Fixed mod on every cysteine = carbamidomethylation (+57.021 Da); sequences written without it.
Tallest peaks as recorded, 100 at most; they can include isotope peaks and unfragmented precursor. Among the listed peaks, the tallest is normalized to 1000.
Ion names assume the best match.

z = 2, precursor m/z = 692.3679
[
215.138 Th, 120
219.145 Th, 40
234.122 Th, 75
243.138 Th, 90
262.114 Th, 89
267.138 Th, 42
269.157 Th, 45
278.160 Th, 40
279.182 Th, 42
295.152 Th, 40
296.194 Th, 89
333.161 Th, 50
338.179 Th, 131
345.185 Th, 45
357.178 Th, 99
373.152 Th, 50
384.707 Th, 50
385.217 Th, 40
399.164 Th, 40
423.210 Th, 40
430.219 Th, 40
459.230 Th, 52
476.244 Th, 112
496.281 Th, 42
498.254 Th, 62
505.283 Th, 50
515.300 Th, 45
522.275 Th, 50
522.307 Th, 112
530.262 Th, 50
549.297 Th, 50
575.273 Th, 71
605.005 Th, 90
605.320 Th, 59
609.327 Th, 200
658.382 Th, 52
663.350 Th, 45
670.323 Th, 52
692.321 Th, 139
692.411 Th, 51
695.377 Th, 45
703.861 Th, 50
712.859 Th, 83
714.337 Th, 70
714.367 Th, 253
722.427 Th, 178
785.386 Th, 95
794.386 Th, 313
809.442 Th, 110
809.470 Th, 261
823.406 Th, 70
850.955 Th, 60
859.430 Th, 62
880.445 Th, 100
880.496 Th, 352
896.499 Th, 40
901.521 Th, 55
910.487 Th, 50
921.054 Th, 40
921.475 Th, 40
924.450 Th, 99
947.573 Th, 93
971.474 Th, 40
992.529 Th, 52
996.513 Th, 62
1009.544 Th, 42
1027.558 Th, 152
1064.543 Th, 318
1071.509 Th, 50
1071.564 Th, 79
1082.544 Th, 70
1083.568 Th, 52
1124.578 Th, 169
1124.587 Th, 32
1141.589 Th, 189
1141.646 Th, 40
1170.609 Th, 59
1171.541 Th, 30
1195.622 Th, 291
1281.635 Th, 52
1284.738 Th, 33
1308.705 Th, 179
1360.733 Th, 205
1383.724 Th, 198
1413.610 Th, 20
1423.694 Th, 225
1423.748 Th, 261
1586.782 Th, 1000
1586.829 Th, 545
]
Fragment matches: y2 +YR at 338.179; y4 +AL at 522.307; y5 +S at 609.327; y6 +L at 722.427; y7 +S at 809.442; y8 +A at 880.496; y9 +F at 1027.558; y10 +N at 1141.589; b2 +LE at 243.138; b3 +N at 357.178; b5 +FA at 575.273; y4-NH3 at 505.283; y9-H2O at 1009.544; y10-NH3 at 1124.578; a2 at 215.138; parent at 1383.724
Peptide candidates:
* LENFASLSALYR (high)
Mods: none
Monoisotopic mass: 1382.7194 Da
Precursor mass error: +1.3 ppm
Matched intensity: 23%
Bonds covered: 8 of 11
Neutral mass: 1382.721 Da
Residues the ladder does not order: L1-E2, A9-L10, Y11-R12

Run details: Taxon: Mus musculus. The study asks whether trimethylamine N-oxide (TMAO), elevated when brown adipose tissue fails in heart failure, impairs cardiac mitochondria. Cardiac mitochondrial fractions from wild-type mice infused with TMAO or PBS were separated by SDS-PAGE; each lane was cut into 7 gel sections and each section digested and injected in duplicate. The enzyme used for digestion was trypsin. The instrument used was TripleTOF 5600.